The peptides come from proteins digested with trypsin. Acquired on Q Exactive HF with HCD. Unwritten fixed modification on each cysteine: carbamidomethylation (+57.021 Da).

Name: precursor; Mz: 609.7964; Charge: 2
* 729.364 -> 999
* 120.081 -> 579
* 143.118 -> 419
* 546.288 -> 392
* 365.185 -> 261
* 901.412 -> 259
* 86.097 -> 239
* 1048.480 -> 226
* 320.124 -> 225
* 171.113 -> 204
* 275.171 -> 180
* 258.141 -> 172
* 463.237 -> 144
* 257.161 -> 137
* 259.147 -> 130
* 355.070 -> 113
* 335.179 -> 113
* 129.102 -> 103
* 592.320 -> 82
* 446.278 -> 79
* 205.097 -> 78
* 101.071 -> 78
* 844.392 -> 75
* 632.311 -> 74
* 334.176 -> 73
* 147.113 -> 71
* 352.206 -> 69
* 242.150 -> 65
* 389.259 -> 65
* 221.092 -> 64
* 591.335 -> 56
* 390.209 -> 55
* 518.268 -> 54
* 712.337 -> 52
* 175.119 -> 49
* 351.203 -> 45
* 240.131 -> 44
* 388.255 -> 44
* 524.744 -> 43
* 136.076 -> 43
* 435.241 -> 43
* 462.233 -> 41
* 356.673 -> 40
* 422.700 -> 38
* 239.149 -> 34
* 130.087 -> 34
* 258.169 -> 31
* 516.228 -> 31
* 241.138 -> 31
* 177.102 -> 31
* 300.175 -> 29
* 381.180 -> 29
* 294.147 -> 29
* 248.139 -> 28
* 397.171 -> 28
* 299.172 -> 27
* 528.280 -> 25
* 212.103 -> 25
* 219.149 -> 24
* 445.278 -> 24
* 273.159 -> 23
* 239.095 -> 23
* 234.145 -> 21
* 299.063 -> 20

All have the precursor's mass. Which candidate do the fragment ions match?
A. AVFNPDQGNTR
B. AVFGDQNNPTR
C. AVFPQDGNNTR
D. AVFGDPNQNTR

Best fit: D
b and y ions matched: 6 for A, 9 for B, 6 for C and 12 for D.

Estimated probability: 99%
Peak assignments: 101.071 imm Q; 120.081 imm F; 143.118 a2; 171.113 b2; 175.119 y1; 177.102 internal FG-CO; 205.097 internal FG; 212.103 internal PN; 320.124 internal FGD; 356.673 y6-NH3++; 365.185 y6++; 390.209 y3; 422.700 y7++; 516.228 y9-NH3++; 518.268 y4; 524.744 y9++; 632.311 y5; 712.337 y6-NH3; 729.364 y6; 844.392 y7; 901.412 y8; 1048.480 y9